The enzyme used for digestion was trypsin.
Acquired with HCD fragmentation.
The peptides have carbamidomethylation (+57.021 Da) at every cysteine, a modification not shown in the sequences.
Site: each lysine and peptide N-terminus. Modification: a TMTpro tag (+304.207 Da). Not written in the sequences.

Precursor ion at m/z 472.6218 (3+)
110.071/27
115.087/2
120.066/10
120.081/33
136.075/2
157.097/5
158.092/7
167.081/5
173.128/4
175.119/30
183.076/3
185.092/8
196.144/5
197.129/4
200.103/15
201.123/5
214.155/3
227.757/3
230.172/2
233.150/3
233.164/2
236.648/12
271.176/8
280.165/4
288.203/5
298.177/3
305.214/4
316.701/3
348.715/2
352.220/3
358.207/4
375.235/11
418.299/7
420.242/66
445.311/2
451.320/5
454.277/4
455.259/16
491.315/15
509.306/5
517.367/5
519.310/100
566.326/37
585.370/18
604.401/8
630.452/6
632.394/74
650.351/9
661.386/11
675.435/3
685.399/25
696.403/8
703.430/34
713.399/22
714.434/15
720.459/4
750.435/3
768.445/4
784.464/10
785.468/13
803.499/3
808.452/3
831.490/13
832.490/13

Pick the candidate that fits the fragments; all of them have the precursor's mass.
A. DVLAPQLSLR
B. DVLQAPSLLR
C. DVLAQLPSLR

C; DVLAQLPSLR. The b and y ion matches total 8 for A, 8 for B and 11 for C.

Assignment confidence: almost certain
Matched peaks: 175.119 -> y1 +R; 288.203 -> y2 +L; 375.235 -> y3 +S; 236.648 -> y4++ +P; 585.370 -> y5 +L; 784.464 -> y7 +AQ; 420.242 -> b1 +D; 519.310 -> b2 +V; 632.394 -> b3 +L; 703.430 -> b4 +A; 831.490 -> b5 +Q; 158.092 -> y1-NH3; 271.176 -> y2-NH3; 358.207 -> y3-NH3; 454.277 -> y4-H2O; 455.259 -> y4-NH3; 696.403 -> y6-NH3; 491.315 -> a2; 604.401 -> a3; 675.435 -> a4; 803.499 -> a5; 157.097 -> internal PS-CO; 167.081 -> internal PS-H2O; 173.128 -> internal SL-CO; 185.092 -> internal PS; 200.103 -> internal AQ; 201.123 -> internal SL; 280.165 -> internal LPS-H2O; 298.177 -> internal LPS; 305.214 -> intact tag; 832.490 -> b5 iso1